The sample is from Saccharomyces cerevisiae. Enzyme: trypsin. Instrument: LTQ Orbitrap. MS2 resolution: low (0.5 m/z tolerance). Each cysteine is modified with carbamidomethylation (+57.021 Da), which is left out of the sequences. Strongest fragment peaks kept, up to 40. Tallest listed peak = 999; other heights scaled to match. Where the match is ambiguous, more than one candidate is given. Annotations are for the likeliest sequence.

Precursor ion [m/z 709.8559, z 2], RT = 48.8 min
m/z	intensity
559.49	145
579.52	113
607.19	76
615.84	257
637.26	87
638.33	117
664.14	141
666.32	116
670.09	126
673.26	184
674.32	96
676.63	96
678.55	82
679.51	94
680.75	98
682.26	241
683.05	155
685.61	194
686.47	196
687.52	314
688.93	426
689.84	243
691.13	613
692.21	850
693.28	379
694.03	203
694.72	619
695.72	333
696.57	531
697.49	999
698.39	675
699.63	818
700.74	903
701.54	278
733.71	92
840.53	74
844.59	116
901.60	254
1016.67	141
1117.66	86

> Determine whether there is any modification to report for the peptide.
No, nothing to report.

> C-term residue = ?
That is arginine (R).

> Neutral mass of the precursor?
Evaluating 2 × (m/z − 1.00728) gives 1417.697 Da.

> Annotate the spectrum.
{"y4": 579.52, "y6 +HQ": 844.59, "y7 +G": 901.60, "y8 +D": 1016.67, "y9 +T": 1117.66, "y9++": 559.49, "y10++ +L": 615.84, "y11++ +T": 666.32, "b8": 840.53, "precursor-H2O++": 700.74}

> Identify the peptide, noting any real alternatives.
{"STLTDGHQYLQR": "near certain, 99%"}

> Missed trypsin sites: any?
None.

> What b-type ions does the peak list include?
b8.